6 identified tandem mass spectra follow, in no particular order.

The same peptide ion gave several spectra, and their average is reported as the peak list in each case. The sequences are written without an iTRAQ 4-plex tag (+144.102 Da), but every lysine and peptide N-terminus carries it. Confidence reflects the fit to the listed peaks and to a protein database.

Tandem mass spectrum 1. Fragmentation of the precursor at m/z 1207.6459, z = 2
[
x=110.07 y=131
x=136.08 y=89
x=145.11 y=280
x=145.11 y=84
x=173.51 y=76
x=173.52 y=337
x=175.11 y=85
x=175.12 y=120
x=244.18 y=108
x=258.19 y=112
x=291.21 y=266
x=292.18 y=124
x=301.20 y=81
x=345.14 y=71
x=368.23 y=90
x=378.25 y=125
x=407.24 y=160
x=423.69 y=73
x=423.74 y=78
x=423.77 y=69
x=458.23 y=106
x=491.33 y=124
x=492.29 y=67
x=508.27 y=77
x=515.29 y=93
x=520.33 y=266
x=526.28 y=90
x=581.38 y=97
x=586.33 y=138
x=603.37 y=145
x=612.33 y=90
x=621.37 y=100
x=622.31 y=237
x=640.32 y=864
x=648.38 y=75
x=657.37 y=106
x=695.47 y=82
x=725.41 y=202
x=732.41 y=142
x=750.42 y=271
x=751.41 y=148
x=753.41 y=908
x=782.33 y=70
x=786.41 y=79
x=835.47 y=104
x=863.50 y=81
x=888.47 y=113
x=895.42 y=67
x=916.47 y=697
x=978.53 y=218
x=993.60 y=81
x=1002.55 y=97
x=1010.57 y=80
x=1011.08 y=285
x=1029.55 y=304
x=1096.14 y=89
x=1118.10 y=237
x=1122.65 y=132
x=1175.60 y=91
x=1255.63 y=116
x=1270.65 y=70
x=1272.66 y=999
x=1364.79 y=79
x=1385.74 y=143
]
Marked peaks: y1 +K = 291.21, y2 +S = 378.25, y3 +L = 491.33, y6 +TNE = 835.47, y9 +PNE = 1175.60, y10 +P = 1272.66, y11 +L = 1385.74, b1 +F = 292.18, b3 +FS = 526.28, b4 +N = 640.32, b5 +I = 753.41, b6 +Y = 916.47, b7 +I = 1029.55, y10-NH3 = 1255.63, b3-H2O = 508.27, b4-H2O = 622.31, a4 = 612.33, a5 = 725.41, a6 = 888.47, internal-NET = 345.14, internal-TNEL = 458.23, imm Y = 136.08, whole tag = 145.11
Assignment: FFSNIYILPPNETNELSK, 0.99

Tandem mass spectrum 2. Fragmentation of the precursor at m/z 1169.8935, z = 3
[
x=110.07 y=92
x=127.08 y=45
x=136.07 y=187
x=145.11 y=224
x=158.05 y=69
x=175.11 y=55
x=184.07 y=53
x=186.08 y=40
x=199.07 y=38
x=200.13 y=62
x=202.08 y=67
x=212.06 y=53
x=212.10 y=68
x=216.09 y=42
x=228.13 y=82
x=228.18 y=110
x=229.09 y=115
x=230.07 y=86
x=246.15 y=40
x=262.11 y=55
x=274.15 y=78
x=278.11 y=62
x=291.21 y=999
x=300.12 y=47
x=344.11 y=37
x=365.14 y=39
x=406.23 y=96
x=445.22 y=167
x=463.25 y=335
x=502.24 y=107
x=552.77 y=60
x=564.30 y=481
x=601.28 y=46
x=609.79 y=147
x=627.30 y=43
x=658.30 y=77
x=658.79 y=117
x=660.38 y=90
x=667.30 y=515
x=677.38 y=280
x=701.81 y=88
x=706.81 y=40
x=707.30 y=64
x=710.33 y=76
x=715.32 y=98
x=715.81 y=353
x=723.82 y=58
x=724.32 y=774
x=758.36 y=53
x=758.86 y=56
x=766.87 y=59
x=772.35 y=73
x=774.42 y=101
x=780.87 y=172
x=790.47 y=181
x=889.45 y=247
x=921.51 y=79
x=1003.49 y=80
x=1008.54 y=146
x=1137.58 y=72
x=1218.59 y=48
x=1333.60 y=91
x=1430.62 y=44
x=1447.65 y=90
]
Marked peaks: y1 +K = 291.21, y2 +D = 406.23, y3 +G = 463.25, y4 +T = 564.30, y5 +L = 677.38, y6 +L = 790.47, y7 +M = 921.51, y8 +S = 1008.54, y9 +E = 1137.58, b1 +E = 274.15, b3 +NK = 660.38, b4 +N = 774.42, b5 +D = 889.45, b5^2 = 445.22, b6 +N = 1003.49, b6^2 = 502.24, b7^2 +T = 552.77, b8 +N = 1218.59, b8^2 = 609.79, b9 +D = 1333.60, b9^2 = 667.30, b10 +N = 1447.65, b10^2 = 724.32, b11^2 +I = 780.87, y12-NH3^2 = 710.33, b8-NH3^2 = 601.28, b9-H2O^2 = 658.30, b9-NH3^2 = 658.79, b10-NH3 = 1430.62, b10-H2O^2 = 715.32, b10-NH3^2 = 715.81, b11-NH3^2 = 772.35, a1 = 246.15, internal-NS-H2O = 184.07, internal-NA = 186.08, internal-NI-CO = 200.13, internal-NS = 202.08, internal-NT = 216.09, internal-NI = 228.13, internal-NN = 229.09, internal-ND = 230.07, internal-FN = 262.11, internal-YN = 278.11, internal-NNA = 300.12, internal-NDN = 344.11, internal-YNS = 365.14, imm Y = 136.07, whole tag = 145.11
Assignment: ENKNDNTNDNIYNSFNNAESMLLTGDK, 0.99

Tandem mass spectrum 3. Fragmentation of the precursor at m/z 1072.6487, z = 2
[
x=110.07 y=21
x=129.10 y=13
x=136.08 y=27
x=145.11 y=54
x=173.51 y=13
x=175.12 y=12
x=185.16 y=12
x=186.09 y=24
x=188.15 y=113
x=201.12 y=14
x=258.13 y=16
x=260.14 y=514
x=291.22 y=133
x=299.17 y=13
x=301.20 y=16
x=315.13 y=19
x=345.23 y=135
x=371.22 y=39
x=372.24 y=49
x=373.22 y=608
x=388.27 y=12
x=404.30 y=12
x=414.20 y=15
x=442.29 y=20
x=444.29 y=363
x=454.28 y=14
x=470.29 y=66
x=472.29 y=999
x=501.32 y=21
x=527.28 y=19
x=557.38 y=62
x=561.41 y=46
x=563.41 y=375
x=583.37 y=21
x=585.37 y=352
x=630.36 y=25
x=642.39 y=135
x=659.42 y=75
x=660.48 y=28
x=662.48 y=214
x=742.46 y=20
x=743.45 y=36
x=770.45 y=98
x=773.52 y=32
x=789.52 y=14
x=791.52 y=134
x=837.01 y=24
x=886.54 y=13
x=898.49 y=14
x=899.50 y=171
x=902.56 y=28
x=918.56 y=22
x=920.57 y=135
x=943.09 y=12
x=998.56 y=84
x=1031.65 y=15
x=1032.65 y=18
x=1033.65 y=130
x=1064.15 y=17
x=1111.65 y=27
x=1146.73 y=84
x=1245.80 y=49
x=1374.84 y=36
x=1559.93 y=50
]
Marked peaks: y1 +K = 291.22, y2 +K = 563.41, y3 +V = 662.48, y4 +E = 791.52, y5 +E = 920.57, y6 +I = 1033.65, y7 +I = 1146.73, y8 +V = 1245.80, y9 +E = 1374.84, y11 +GQ = 1559.93, y12^2 +I = 837.01, y13^2 +V = 886.54, y14^2 +I = 943.09, b1 +D = 260.14, b2 +I = 373.22, b3 +V = 472.29, b4 +I = 585.37, b5 +G = 642.39, b6 +Q = 770.45, b7 +E = 899.50, b8 +V = 998.56, b9 +I = 1111.65, y4-H2O = 773.52, y5-H2O = 902.56, y10-NH3^2 = 743.45, b3-H2O = 454.28, a2 = 345.23, a3 = 444.29, a4 = 557.38, a6 = 742.46, internal-GQ = 186.09, internal-IGQ = 299.17, internal-GQE = 315.13, internal-GQEV = 414.20, internal-EVK = 501.32, internal-EEVK = 630.36, whole tag = 145.11
Assignment: DIVIGQEVIIEEVKK, 0.99

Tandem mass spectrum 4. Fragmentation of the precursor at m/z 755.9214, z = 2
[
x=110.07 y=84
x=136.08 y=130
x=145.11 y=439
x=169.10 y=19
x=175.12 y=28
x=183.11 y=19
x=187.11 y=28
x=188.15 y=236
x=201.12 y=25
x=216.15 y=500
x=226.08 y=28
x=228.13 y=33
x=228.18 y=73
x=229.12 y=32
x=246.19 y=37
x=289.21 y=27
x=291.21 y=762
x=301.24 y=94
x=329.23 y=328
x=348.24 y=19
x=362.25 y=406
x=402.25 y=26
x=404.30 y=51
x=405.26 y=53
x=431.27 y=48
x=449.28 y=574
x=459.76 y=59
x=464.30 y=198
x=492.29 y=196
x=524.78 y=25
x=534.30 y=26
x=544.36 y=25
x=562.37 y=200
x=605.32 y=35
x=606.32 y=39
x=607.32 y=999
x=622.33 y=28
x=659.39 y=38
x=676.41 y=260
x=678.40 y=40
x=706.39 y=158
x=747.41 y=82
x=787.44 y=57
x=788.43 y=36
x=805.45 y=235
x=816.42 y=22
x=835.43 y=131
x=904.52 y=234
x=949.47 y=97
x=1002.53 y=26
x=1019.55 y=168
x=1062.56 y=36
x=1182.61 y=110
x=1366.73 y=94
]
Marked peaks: y1 +K = 291.21, y2 +A = 362.25, y3 +S = 449.28, y4 +L = 562.37, y5 +N = 676.41, y6 +E = 805.45, y7 +V = 904.52, y8 +D = 1019.55, y9 +Y = 1182.61, b1 +A = 216.15, b2 +L = 329.23, b3 +Y = 492.29, b4 +D = 607.32, b5 +V = 706.39, b6 +E = 835.43, b7 +N = 949.47, b8 +L = 1062.56, y3-H2O = 431.27, y4-H2O = 544.36, y5-NH3 = 659.39, y6-H2O = 787.44, y6-NH3 = 788.43, y8-NH3 = 1002.53, a1 = 188.15, a2 = 301.24, a3 = 464.30, a5 = 678.40, precursor-NH3^2 = 747.41, internal-LS-H2O = 183.11, internal-LS = 201.12, internal-NL = 228.13, internal-VE = 229.12, imm Y = 136.08, whole tag = 145.11
Assignment: ALYDVENLSAK, 0.99

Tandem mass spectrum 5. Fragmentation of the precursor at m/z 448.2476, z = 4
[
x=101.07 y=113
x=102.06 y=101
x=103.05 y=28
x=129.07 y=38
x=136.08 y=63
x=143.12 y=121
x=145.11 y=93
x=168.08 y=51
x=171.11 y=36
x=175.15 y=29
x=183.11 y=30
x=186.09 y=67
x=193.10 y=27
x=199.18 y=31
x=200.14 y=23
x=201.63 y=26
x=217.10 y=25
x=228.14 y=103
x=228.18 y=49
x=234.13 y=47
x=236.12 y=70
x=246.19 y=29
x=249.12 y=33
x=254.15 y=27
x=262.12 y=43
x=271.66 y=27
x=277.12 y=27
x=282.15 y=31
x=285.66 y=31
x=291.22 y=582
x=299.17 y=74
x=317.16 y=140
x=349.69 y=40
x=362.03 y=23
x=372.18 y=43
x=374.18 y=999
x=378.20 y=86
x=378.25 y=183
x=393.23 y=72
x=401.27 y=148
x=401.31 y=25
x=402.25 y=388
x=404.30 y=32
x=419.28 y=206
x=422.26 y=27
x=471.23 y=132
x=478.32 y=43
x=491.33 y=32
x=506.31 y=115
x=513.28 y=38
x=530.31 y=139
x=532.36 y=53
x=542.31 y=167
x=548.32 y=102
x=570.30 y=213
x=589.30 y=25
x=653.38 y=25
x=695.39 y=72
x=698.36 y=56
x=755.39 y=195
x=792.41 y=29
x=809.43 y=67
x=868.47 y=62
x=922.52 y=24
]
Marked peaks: y1 +K = 291.22, y2 +Q = 419.28, y3 +E = 548.32, y4 +F = 695.39, y5 +N = 809.43, y6 +I = 922.52, b2 +GD = 317.16, b3 +G = 374.18, b4 +P = 471.23, b5 +V = 570.30, b6 +Q = 698.36, b7 +G = 755.39, b8 +I = 868.47, y2-H2O = 401.27, y2-NH3 = 402.25, y2-NH3^2 = 201.63, y3-H2O = 530.31, y5-NH3 = 792.41, a5 = 542.31, internal-GI-CO = 143.12, internal-GI = 171.11, internal-QG = 186.09, internal-VQ-CO = 200.14, internal-VQ = 228.14, internal-NF-CO = 234.13, internal-FE-CO = 249.12, internal-GPV = 254.15, internal-NF = 262.12, internal-FE = 277.12, internal-QGI = 299.17, imm Q = 101.07, imm E = 102.06, whole tag = 145.11
Assignment: GDGPVQGIINFEQK, 0.99

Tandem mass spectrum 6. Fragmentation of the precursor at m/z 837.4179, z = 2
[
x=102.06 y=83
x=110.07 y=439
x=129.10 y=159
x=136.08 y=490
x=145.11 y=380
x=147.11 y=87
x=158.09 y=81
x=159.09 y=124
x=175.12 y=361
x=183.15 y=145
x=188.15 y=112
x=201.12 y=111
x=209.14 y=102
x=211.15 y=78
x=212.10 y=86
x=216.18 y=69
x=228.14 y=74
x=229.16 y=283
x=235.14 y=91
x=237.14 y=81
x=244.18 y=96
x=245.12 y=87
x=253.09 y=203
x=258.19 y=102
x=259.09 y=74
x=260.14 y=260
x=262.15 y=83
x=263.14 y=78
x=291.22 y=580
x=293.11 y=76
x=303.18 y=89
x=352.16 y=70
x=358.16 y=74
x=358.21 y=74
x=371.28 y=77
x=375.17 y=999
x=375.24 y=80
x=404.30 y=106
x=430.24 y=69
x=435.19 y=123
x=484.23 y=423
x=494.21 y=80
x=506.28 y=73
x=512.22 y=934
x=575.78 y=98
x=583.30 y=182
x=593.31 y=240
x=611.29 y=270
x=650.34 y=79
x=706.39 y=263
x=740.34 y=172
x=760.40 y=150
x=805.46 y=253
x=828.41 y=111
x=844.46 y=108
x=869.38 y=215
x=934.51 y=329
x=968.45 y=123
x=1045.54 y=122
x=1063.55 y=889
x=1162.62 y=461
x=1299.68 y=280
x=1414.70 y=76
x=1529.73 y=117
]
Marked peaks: y1 +R = 175.12, y2 +S = 262.15, y3 +L = 375.24, y4 +M = 506.28, y5 +S = 593.31, y6 +L = 706.39, y7 +V = 805.46, y8 +E = 934.51, y9 +E = 1063.55, y10 +V = 1162.62, y11 +H = 1299.68, y11^2 = 650.34, y12 +D = 1414.70, b1 +D = 260.14, b2 +D = 375.17, b3 +H = 512.22, b4 +V = 611.29, b5 +E = 740.34, b6 +E = 869.38, b6^2 = 435.19, b7 +V = 968.45, y1-NH3 = 158.09, y2-NH3 = 245.12, y3-NH3 = 358.21, y9-H2O = 1045.54, b3-H2O = 494.21, b9-H2O^2 = 575.78, a3 = 484.23, a4 = 583.30, precursor-H2O^2 = 828.41, internal-LS = 201.12, internal-HV-CO = 209.14, internal-HV = 237.14, internal-DH = 253.09, internal-EE = 259.09, internal-DHV = 352.16, internal-VEE = 358.16, imm E = 102.06, imm H = 110.07, whole tag = 145.11
Assignment: DDHVEEVLSMLSR, 0.99

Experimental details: Biological source: Plasmodium falciparum. Fragmentation = HCD.